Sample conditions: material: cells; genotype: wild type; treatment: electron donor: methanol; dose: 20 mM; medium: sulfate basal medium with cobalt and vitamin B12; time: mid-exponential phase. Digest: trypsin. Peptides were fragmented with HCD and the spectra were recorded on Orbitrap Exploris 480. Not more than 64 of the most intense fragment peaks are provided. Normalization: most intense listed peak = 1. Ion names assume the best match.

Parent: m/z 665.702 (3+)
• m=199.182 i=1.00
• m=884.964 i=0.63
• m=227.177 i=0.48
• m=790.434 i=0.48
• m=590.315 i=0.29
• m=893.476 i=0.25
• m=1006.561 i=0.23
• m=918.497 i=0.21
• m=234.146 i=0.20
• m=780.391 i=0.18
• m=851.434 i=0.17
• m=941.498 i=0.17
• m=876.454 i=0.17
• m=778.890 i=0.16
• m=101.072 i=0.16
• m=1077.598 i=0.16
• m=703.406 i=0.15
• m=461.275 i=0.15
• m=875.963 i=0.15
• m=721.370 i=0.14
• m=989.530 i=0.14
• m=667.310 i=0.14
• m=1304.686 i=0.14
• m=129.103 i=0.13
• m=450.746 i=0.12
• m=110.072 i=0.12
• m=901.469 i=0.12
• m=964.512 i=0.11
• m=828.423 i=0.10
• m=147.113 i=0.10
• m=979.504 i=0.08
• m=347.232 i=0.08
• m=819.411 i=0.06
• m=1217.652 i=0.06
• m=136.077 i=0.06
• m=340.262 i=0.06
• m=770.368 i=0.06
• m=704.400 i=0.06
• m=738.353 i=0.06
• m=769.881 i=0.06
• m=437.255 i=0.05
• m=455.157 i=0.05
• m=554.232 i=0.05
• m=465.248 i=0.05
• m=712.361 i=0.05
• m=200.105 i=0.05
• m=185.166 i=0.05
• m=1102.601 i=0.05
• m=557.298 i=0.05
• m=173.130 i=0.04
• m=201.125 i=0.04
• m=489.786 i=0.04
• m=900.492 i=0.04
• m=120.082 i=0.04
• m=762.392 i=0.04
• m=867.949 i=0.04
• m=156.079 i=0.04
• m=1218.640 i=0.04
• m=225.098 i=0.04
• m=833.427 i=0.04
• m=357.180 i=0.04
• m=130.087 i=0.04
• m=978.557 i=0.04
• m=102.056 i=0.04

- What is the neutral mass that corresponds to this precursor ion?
  1994.084 Da, calculated as (m/z − 1.00728) × 3.

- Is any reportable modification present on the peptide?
  No.

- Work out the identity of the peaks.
  147.11 is y1 +K; 234.15 is y2 +S; 347.23 is y3 +L; 461.28 is y4 +N; 590.32 is y5 +E; 703.41 is y6 +L; 790.43 is y7 +S; 918.50 is y8 +Q; 989.53 is y9 +A; 1102.60 is y10 +L; 1217.65 is y11 +D; 1304.69 is y12 +S; 721.37 is y13²⁺ +H; 778.89 is y14²⁺ +D; 828.42 is y15²⁺ +V; 884.96 is y16²⁺ +L; 941.50 is y17²⁺ +I; 227.18 is b2 +II; 340.26 is b3 +L; 893.48 is b8; 1006.56 is b9 +L; 1077.60 is b10 +A; 129.10 is y1-H2O; 130.09 is y1-NH3; 900.49 is y8-H2O; 901.47 is y8-NH3; 450.75 is y8-H2O²⁺; 712.36 is y13-H2O²⁺; 769.88 is y14-H2O²⁺; 770.37 is y14-NH3²⁺; 819.41 is y15-H2O²⁺; 875.96 is y16-H2O²⁺; 876.45 is y16-NH3²⁺; 199.18 is a2; 173.13 is internal-SL-CO; 200.11 is internal-AQ; 201.13 is internal-SL; 225.10 is internal-HS; 357.18 is internal-LEN; 455.16 is internal-DHSD; 465.25 is internal-LVDH; 101.07 is imm(Q); 102.06 is imm(E); 110.07 is imm(H)

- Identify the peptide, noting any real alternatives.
  IILVDHSDLAQSLENLSK
Estimated probability: 99%

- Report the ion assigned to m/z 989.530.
  What appears at m/z 989.530 is y9, namely the last 9 residues (AQSLENLSK), charge 1+.

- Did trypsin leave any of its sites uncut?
  Missed cleavages: none.

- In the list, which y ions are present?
  y1, y2, y3, y4, y5, y6, y7, y8, y9, y10, y11, y12, y13, y14, y15, y16 and y17.